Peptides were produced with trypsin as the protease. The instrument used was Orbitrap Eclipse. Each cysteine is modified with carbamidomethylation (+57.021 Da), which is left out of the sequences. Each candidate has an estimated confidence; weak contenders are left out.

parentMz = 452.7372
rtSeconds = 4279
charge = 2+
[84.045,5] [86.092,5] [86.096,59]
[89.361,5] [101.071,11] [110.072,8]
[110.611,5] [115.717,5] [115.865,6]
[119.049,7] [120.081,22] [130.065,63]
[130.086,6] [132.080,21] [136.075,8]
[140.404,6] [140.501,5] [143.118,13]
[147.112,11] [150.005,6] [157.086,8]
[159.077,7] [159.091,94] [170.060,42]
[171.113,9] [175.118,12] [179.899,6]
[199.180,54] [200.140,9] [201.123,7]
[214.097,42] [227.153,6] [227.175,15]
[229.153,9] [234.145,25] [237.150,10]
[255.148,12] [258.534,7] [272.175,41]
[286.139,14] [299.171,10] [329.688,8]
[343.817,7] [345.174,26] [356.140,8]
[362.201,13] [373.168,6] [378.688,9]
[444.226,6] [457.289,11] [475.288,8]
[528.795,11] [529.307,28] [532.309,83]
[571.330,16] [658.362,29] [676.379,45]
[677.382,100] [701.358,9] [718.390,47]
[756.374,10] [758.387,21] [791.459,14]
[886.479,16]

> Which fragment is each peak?
147.112 (y1 +K), 234.145 (y2 +S), 362.201 (y3 +Q), 475.288 (y4 +L), 532.309 (y5 +G), 718.390 (y6 +W), 373.168 (b2 +WW), 130.086 (y1-NH3), 701.358 (y6-NH3), 345.174 (a2), 444.226 (precursor-NH3 2+), 299.171 (internal-GLQ), 84.045 (imm(Q-NH3)), 86.096 (imm(L/I)), 101.071 (imm(Q)), 159.091 (imm(W))

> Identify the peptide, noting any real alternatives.
WWGLQSK
Estimated confidence: 99%
Looks chimeric with: WIGLDLSNGKPR (3+, m/z 452.59): 175.118 (y1), 457.289 (y4), 571.330 (y5), 658.362 (y6), 886.479 (y8)